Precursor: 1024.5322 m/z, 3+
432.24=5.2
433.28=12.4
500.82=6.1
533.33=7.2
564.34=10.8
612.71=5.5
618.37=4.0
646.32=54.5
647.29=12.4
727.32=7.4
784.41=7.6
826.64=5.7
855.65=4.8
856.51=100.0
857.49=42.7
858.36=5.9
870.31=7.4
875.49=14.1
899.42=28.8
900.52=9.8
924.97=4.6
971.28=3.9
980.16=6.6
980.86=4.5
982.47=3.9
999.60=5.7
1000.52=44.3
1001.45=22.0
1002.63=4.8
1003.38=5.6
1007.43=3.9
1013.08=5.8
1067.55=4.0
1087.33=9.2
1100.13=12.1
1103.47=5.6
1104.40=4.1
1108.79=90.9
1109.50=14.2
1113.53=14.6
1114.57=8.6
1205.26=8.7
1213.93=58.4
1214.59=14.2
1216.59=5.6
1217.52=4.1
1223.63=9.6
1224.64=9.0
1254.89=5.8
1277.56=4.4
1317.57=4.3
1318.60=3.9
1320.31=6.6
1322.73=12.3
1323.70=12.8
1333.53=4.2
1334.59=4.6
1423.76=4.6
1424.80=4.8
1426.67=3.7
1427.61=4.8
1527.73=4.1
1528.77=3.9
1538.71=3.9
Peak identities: 856.51 -> b6 | 1108.79 -> y19++ | 1213.93 -> y21++ | 646.32 -> b4 | 1000.52 -> y7 | 857.49 -> b6 M+1 | 899.42 -> y6 | 1001.45 -> y7 M+1 | 1113.53 -> y8 | 875.49 -> y14++ | 1323.70 -> b11 M+1 | 433.28 -> y2 | 647.29 -> b4 M+1 | 1322.73 -> b11 | 564.34 -> y3 | 900.52 -> y6 M+1 | 1223.63 -> b10 | 1087.33 -> b19++ | 1224.64 -> b10 M+1 | 1114.57 -> y8 M+1 | 784.41 -> y5 | 727.32 -> y4 | 533.33 -> b3 | 1320.31 -> b23++ | 980.16 -> b17++ | 500.82 -> y7++ | 826.64 -> b14++ | 432.24 -> b2 | 1424.80 -> b12 M+1 | 924.97 -> y15++ | 1423.76 -> b12 | 1333.53 -> y10 | 1067.55 -> b8 | 618.37 -> a4 | 982.47 -> y7-H2O
ID: (+229.16)-SDTIPIPNGVVTNNSGYITN(+0.98)GYMGK(+229.16), almost certain
Modified residues: a TMT 6/10/11-plex tag on the N-terminus, deamidation on N20 and a TMT 6/10/11-plex tag on K25; Calculated mass: 3070.5687 Da; Error: +2.0 ppm; Explained intensity: 80%; Bonds covered: 17 of 24; Protein: FMR1-interacting protein NUFIP2 (NUFIP2, Q7Z417); Location: 181-205

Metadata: The sample was obtained from Homo sapiens. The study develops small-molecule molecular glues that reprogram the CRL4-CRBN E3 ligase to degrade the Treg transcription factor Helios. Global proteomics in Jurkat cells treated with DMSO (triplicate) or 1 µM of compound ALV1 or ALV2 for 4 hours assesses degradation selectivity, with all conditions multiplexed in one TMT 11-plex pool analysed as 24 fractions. Protease for the digest: trypsin. Instrument used: Orbitrap Fusion Lumos. Fragmentation used: CID. Fragments were measured at unit resolution, so match them within 0.5 m/z.